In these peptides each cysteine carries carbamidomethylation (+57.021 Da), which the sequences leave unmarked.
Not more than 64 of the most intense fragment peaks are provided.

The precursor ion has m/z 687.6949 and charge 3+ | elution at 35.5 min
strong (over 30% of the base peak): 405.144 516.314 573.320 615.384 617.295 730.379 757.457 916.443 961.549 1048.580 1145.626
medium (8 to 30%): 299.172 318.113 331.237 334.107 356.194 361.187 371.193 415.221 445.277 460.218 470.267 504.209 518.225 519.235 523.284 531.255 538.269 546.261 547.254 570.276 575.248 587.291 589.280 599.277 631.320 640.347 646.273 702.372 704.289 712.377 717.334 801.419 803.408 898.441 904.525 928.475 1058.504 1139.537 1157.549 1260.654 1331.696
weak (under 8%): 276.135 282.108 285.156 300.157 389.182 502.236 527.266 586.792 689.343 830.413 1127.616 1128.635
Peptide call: VLSDMAIADPSGFAAVANIAK (high, 99%)
Molecular formula: C91H149N23O29S
Share of listed intensity explained: 73%
Observed mass: 2060.063 Da
Order not fixed by the main ion series: V1-D4, I19-K21
Assignments:
y3 +IAK 331.237
y4 +N 445.277
y5 +A 516.314
y6 +V 615.384
y8 +AA 757.457
y9 +F 904.525
y10 +G 961.549
y11 +S 1048.580
y12 +P 1145.626
y12++ 573.320
y13 +D 1260.654
y14 +A 1331.696
b4 415.221
b5 +M 546.261
b6 +A 617.295
b7 +I 730.379
b8 +A 801.419
b9 +D 916.443
b12 +PSG 1157.549
y12-H2O 1127.616
b7-H2O 712.377
b9-H2O 898.441
b12-H2O 1139.537
internal-GFA 276.135
internal-VAN 285.156
internal-ANI 299.172
internal-IAD 300.157
internal-DMA 318.113
internal-SDM 334.107
internal-AVAN 356.194
internal-AIAD 371.193
internal-PSGF 389.182
internal-SDMA 405.144
internal-PSGFA 460.218
internal-PSGFAA 531.255

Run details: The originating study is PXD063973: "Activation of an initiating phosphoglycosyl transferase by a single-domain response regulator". Organism(s): Myxococcus xanthus DK 1622. Digested with trypsin. Acquisition: HCD on Orbitrap Exploris 480.